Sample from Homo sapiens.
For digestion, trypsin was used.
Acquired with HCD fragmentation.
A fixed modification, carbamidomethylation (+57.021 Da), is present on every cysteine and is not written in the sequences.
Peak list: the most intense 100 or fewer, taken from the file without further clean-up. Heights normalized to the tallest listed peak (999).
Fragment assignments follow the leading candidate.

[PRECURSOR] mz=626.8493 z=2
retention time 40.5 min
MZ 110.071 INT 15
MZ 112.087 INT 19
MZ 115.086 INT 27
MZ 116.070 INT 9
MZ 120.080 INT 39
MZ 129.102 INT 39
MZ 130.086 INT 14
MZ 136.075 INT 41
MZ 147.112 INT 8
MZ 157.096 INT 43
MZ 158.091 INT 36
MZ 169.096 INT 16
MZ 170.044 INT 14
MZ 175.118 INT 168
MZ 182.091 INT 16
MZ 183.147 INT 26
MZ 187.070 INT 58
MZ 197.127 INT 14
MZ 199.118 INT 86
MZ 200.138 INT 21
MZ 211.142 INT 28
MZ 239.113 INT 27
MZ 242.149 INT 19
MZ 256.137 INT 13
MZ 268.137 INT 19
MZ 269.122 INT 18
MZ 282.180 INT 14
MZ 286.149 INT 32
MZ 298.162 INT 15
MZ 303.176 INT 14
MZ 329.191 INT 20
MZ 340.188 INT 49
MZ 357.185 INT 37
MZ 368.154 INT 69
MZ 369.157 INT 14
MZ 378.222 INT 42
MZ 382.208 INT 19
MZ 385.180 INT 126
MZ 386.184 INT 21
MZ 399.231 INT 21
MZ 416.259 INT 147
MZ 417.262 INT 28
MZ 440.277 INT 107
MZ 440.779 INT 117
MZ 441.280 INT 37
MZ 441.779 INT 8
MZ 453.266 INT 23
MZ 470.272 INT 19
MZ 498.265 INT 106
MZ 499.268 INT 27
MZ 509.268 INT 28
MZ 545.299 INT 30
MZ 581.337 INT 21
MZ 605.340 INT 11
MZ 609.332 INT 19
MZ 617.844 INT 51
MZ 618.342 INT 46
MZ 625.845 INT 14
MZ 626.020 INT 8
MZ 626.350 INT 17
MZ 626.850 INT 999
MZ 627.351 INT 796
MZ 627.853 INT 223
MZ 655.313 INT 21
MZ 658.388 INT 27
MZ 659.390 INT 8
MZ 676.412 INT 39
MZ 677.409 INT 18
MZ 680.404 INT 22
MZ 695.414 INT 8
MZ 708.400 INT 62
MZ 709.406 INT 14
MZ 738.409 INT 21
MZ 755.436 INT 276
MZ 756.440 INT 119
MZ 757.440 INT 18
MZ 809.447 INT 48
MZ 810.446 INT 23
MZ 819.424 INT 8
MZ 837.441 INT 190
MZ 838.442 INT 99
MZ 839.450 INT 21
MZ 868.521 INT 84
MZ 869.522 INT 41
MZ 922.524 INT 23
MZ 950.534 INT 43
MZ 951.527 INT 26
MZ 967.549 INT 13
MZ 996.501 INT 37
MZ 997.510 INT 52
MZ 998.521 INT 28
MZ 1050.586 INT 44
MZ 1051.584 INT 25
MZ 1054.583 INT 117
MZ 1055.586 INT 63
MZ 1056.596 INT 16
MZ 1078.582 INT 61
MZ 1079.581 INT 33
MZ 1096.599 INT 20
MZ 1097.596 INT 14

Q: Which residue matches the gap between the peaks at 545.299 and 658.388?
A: Taking the difference yields 113.089, in agreement with leucine or isoleucine (L/I), residue mass 113.084.

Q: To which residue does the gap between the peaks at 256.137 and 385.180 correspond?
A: The two peaks differ by 129.043; this matches glutamate (E), residue mass 129.043.

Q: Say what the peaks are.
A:
112.087  R-NH3 immonium
158.091  y1-NH3
175.118  y1
183.147  int(IP-CO)
187.070  int(GE)
199.118  b1
211.142  int(IP)
239.113  b2-NH3
242.149  int(LQ)
256.137  b2
286.149  y2-NH3
298.162  b5++
303.176  y2
357.185  a3
368.154  b3-NH3
369.157  b3-NH3 13C
378.222  y6++
385.180  b3
386.184  b3 13C
399.231  y3-NH3
416.259  y3
417.262  y3 13C
453.266  int(EIPL)
470.272  a4
498.265  b4
499.268  b4 13C
545.299  y4
617.844  precursor-H2O++
618.342  precursor-H2O++ 13C
626.850  precursor++
627.351  precursor++ 13C
627.853  precursor++ 13C2
658.388  y5
659.390  y5 13C
680.404  a6
708.400  b6
709.406  b6 13C
738.409  y6-NH3
755.436  y6
756.440  y6 13C
757.440  y6 13C2
809.447  a7
810.446  a7 13C
819.424  b7-H2O
837.441  b7
838.442  b7 13C
839.450  b7 13C2
868.521  y7
869.522  y7 13C
1050.586  a9
1051.584  a9 13C
1054.583  y9
1055.586  y9 13C
1056.596  y9 13C2
1078.582  b9
1079.581  b9 13C

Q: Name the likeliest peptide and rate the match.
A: [+42.0106]-RGEIPLELQR, probability 99%

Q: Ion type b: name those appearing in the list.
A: b1, b2, b3, b4, b5, b6, b7 and b9.